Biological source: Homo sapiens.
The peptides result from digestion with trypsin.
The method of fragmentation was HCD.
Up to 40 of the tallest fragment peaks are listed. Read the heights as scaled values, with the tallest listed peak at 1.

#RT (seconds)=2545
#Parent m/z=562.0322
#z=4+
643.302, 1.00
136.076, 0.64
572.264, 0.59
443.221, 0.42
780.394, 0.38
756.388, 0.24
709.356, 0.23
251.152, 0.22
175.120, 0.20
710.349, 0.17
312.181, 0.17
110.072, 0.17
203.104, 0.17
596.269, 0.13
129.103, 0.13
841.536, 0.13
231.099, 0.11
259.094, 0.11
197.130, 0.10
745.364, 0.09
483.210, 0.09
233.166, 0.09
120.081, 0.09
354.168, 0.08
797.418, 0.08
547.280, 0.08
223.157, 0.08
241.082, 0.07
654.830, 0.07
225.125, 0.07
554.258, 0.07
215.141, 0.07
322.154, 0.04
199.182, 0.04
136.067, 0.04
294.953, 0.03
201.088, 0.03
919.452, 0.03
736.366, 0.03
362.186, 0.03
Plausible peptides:
1. HLESELAKTESTYLAEMHR - secure
PTMs: none; Theoretical neutral mass: 2244.0845 Da; Precursor error: +6.8 ppm; Explained intensity: 78%; Bonds covered: 11 of 18; Observed mass: 2244.100 Da
Annotated peaks: 110.072 is imm(H); 136.076 is imm(Y); 175.120 is y1; 201.088 is AE internal; 203.104 is TE-CO internal; 223.157 is a2; 231.099 is TE internal; 251.152 is b2; 312.181 is y2; 322.154 is y5^2+; 362.186 is b3-H2O; 443.221 is y3; 554.258 is y4-H2O; 572.264 is y4; 596.269 is b5; 643.302 is y5; 654.830 is b12-H2O^2+; 709.356 is b6; 736.366 is b13-H2O^2+; 745.364 is b13^2+; 756.388 is y6; 780.394 is b7; 919.452 is y7